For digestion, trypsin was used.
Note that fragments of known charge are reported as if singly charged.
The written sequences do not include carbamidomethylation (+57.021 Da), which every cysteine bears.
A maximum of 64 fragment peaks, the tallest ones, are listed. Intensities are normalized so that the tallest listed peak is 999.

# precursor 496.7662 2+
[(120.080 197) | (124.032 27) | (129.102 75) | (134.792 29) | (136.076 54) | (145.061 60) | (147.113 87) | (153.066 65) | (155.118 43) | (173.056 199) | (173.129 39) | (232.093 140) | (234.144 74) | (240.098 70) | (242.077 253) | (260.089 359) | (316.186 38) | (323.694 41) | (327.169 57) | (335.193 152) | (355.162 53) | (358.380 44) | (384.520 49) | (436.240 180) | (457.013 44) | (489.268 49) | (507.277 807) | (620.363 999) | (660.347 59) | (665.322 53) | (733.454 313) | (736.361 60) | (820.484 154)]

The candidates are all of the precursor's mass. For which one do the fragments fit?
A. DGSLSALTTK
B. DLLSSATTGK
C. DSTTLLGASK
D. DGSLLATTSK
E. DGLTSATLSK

It's D: DGSLLATTSK. b and y ions with a match: 6 for A, 1 for B, 2 for C, 9 for D and 4 for E.

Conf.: 99%
Fragment annotation: y1 147.11, y2 234.14, y3 335.19, y4 436.24, y5 507.28, y6 620.36, y8 820.48, b2 173.06, b3 260.09, y1-H2O 129.10, y5-H2O 489.27, b3-H2O 242.08, b4-H2O 355.16, a2 145.06, a3 232.09